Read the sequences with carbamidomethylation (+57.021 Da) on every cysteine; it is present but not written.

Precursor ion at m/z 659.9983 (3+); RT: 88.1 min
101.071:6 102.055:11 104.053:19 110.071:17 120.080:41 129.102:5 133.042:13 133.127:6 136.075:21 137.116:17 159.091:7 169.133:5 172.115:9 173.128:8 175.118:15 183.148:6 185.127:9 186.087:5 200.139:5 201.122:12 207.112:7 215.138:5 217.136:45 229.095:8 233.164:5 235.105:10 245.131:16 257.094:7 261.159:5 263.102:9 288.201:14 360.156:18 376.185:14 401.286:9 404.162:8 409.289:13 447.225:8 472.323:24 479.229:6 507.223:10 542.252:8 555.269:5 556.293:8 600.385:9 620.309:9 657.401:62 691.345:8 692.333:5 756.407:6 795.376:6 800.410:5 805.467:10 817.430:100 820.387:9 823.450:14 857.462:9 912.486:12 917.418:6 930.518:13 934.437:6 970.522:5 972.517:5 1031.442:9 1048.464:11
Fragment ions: 175.118 -> y1 | 288.201 -> y2 | 401.286 -> y3 | 472.323 -> y4 | 600.385 -> y5 | 657.401 -> y6 | 817.430 -> y7 | 930.518 -> y8 | 245.131 -> b2 | 360.156 -> b3 | 507.223 -> b4 | 620.309 -> b5 | 691.345 -> b6 | 820.387 -> b7 | 934.437 -> b8 | 1048.464 -> b9 | 800.410 -> y7-NH3 | 1031.442 -> b9-NH3 | 217.136 -> a2 | 479.229 -> a4 | 185.127 -> internal-LA | 186.087 -> internal-GQ | 233.164 -> internal-FL-CO | 235.105 -> internal-DF-CO | 261.159 -> internal-FL | 263.102 -> internal-DF | 376.185 -> internal-LDF | 447.225 -> internal-DFLA | 101.071 -> imm(Q) | 102.055 -> imm(E) | 104.053 -> imm(M) | 120.080 -> imm(F) | 133.042 -> imm(C(cam))
Assignment: MLDFLAENNLCGQAILR
Reliability: very high
Other contenders: none found
Mods: only the fixed ones
Formula: C85H140N24O26S2
Precursor mass error: -4.1 ppm
Cleavages seen: 15 of 16
Observed mass: 1976.973 Da

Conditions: The sample was taken from Homo sapiens. Recorded for this sample: extract: whole proteome; method: triplex SILAC (light/medium/heavy), basic reversed-phase fractionation, Q Exactive; silac mix: light lenalidomide 1 uM, medium lenalidomide 10 uM, heavy DMSO; fraction: 23. The peptides come from proteins digested with trypsin. Precursor fragmentation: HCD.